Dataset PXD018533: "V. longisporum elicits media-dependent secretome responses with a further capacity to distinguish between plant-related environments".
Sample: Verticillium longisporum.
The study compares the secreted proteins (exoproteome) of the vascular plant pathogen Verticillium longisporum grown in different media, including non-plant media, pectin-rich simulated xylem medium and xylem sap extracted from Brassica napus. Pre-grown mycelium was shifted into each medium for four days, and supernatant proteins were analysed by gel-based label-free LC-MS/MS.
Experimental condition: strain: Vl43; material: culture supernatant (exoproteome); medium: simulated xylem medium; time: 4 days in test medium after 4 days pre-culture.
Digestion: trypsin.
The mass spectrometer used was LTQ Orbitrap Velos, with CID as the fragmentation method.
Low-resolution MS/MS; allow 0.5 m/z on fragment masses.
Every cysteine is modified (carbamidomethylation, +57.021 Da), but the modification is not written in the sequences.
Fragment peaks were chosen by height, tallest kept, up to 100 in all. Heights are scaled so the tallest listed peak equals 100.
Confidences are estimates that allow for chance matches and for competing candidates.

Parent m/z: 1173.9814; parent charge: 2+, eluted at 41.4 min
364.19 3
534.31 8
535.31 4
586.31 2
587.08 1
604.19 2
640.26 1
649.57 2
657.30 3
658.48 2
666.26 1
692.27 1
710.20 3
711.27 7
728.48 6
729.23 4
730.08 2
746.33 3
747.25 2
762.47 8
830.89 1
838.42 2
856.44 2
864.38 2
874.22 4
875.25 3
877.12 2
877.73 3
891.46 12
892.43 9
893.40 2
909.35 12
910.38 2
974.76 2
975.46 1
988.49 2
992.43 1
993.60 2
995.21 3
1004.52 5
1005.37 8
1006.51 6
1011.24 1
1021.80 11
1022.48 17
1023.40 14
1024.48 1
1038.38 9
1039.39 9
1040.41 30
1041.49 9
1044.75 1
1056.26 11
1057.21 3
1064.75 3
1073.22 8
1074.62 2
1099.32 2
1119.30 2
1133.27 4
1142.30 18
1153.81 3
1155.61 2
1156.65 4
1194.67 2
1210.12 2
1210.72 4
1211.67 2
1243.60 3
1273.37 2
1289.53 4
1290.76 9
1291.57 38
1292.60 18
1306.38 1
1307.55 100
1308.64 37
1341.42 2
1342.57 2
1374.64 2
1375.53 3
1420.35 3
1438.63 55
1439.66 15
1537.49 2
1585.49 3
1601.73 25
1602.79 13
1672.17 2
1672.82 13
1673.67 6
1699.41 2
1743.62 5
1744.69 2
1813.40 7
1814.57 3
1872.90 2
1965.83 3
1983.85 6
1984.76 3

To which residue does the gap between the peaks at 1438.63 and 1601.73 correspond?
A residue mass of 163.06, that of tyrosine (Y), matches the observed gap of 163.10.

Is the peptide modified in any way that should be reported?
Yes, it carries oxidation on M13.

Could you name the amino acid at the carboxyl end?
K, that is, lysine.

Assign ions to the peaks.
364.19,y3 +GCK
534.31,y5 +GI
762.47,y7 +LD
1006.51,y9 +ED
1307.55,y12 +PGM[Oxidation]
1438.63,y13 +M
1601.73,y14 +Y
1672.82,y15 +A
1743.62,y16 +A
1073.22,y20^2+
746.33,b8
909.35,b9 +Y
1040.41,b10 +M
1341.42,b13 +PGM[Oxidation]
1585.49,b15 +ED
1983.85,b19
1289.53,y12-H2O
586.31,b6-H2O
657.30,b7-H2O
891.46,b9-H2O
1022.48,b10-H2O
1965.83,b19-H2O
910.38,b9 iso1
1041.49,b10 iso1
1308.64,y12 iso1
1342.57,b13 iso1
1439.66,y13 iso1
1602.79,y14 iso1
1673.67,y15 iso1
1744.69,y16 iso1
1984.76,b19 iso1

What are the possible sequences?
{"SDGTNEAAYMPGM[Oxidation]EDLDGIGCK": 0.98}

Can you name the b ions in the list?
b8, b9, b10, b13, b15 and b19.